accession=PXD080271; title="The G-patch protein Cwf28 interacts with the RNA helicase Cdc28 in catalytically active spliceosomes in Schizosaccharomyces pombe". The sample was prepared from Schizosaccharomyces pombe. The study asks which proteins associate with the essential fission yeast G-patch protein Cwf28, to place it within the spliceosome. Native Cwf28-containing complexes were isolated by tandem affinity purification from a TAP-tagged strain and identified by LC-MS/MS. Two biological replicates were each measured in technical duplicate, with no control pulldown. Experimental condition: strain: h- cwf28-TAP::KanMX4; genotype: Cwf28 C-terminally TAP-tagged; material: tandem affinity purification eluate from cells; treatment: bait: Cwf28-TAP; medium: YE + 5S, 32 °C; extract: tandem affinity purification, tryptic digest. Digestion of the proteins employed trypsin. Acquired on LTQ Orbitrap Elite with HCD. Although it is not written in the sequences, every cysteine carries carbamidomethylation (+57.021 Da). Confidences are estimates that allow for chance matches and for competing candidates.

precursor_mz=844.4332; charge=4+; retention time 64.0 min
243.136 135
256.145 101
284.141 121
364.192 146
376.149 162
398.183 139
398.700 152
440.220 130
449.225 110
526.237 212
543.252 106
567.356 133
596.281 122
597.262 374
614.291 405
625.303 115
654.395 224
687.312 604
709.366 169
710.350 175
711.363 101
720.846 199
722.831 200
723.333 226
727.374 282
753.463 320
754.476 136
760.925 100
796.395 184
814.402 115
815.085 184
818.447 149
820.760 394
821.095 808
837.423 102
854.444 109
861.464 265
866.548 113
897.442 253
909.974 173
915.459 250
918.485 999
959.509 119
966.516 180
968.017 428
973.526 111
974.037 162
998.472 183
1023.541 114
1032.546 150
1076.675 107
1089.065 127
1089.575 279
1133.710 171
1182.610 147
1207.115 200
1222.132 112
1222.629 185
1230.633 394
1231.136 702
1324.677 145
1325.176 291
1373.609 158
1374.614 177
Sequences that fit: {"QAASANAISTPWNQVNSNSANDGPLIVSAVLHK": 0.99}
Chemical formula: C145H232N44O49
Calculated mass: 3373.7015 Da
Mass error: +0.7 ppm
Matched intensity: 69%
Backbone bonds with an ion: 16 of 32
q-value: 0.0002
Protein match: Pre-mRNA-splicing factor prp12 (prp12, Q9UTT2)
Organism: Schizosaccharomyces pombe
Observed mass: 3373.704 Da
Order not fixed by the main ion series: Q1-N6, P11-W12, N13-Q14, S17-N18, S19-D22, P24-L25, A29-K33
What each peak is: 256.15 -> internal PW-CO | 284.14 -> internal PW | 398.18 -> internal PWN | 526.24 -> internal PWNQ | 543.25 -> b6 | 567.36 -> y5 | 596.28 -> b7-H2O | 597.26 -> b7-NH3 | 614.29 -> b7 | 654.40 -> y6 | 709.37 -> b8-H2O | 710.35 -> b8-NH3 | 727.37 -> b8 | 753.46 -> y7 | 760.93 -> y15^2 | 796.40 -> b9-H2O | 814.40 -> b9 | 820.76 -> y23^3 | 821.10 -> y23^3 iso1 | 854.44 -> y24^3 | 861.46 -> y17^2 | 866.55 -> y8 | 897.44 -> b10-H2O | 909.97 -> y18-NH3^2 | 915.46 -> b10 | 918.49 -> y18^2 | 959.51 -> y19-NH3^2 | 968.02 -> y19^2 | 1023.54 -> y20-NH3^2 | 1076.68 -> y10 | 1089.07 -> y21^2 | 1089.58 -> y21^2 iso1 | 1133.71 -> y11 | 1222.13 -> y23-NH3^2 | 1222.63 -> y23-NH3^2 iso1 | 1230.63 -> y23^2 | 1231.14 -> y23^2 iso1 | 1324.68 -> y25^2 | 1325.18 -> y25^2 iso1